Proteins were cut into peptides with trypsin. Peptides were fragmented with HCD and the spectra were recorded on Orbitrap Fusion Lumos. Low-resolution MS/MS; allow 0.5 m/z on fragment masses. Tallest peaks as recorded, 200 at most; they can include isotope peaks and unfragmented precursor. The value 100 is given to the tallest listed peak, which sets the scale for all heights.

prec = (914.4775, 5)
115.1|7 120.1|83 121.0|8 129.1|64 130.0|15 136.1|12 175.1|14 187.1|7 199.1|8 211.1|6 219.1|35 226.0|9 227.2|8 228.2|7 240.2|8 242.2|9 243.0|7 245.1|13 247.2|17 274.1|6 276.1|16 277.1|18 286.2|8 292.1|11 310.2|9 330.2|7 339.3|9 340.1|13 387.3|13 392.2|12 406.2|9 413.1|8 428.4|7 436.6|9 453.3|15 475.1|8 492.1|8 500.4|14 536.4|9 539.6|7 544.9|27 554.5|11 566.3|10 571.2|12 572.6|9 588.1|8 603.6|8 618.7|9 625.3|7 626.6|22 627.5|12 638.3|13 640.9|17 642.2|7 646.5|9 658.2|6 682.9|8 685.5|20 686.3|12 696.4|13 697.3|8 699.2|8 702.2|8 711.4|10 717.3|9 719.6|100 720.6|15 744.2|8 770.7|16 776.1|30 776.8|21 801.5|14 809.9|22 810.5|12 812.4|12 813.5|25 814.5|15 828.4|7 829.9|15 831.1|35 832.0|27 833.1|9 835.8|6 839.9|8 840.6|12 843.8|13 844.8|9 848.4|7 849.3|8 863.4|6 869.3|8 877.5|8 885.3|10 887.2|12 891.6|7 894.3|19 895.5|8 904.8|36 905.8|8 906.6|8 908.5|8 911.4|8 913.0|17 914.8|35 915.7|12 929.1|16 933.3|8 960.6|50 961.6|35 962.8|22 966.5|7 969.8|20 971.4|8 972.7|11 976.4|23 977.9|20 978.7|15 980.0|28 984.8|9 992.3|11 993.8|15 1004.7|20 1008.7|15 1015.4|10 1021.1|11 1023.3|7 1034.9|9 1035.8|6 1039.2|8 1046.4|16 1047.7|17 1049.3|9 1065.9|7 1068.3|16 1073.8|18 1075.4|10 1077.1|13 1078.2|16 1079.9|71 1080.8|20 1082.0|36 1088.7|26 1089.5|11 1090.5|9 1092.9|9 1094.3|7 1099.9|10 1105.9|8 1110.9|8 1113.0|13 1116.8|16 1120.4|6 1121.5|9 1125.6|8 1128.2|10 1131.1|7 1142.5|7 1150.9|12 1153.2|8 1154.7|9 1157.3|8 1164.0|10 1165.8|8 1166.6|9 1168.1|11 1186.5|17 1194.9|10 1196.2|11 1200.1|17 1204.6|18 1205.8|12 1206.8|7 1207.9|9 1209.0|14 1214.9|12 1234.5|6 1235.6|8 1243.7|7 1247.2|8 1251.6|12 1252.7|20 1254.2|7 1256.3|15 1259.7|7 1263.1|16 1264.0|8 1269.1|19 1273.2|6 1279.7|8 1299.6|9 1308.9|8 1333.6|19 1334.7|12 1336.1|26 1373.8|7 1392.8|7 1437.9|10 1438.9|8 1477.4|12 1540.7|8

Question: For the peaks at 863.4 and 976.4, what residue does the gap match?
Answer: Observed 113.0, residue mass 113.1, matched to leucine or isoleucine (L/I).

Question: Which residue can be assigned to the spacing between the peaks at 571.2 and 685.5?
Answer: The gap amounts to 114.3; the matching residue is asparagine (N) at residue mass 114.0.

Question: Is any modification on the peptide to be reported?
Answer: No, there is none to report.

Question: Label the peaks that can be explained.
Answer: 175.1 -> y1 +R, 274.1 -> y2 +V, 387.3 -> y3 +L, 500.4 -> y4 +L, 571.2 -> y5 +A, 685.5 -> y6 +N, 813.5 -> y7 +Q, 960.6 -> y8 +F, 1088.7 -> y9 +K, 1437.9 -> y12 +GEY, 719.6 -> y12++, 776.1 -> y13++ +L, 904.8 -> y15++ +EQ, 1150.9 -> y19++, 1207.9 -> y20++ +N, 247.2 -> b2 +VF, 638.3 -> b5 +DEF, 863.4 -> b7 +KP, 976.4 -> b8 +L, 1075.4 -> b9 +V, 1204.6 -> b10 +E, 1333.6 -> b11 +E, 1078.2 -> b18++, 219.1 -> a2, 1251.6 -> y10 or b21++, 120.1 -> F immonium, 136.1 -> Y immonium, 814.5 -> y7 iso1, 961.6 -> y8 iso1, 1089.5 -> y9 iso1, 1205.8 -> b10 iso1, 1334.7 -> b11 iso1, 1438.9 -> y12 iso1

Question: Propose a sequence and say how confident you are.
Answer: VFDEFKPLVEEPQNLIKQNCELFEQLGEYKFQNALLVR (almost certain)

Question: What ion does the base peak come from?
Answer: It is y12++ at m/z 719.6: the last 12 residues (GEYKFQNALLVR), charge 2+.

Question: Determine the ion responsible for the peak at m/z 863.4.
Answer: At m/z 863.4: b7, corresponding to the first 7 residues (VFDEFKP), charge 1+.

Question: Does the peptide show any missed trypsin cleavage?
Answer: The count is 2, after K17 and K30.

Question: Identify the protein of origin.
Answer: Albumin (ALB, P02768), residues 397 to 434.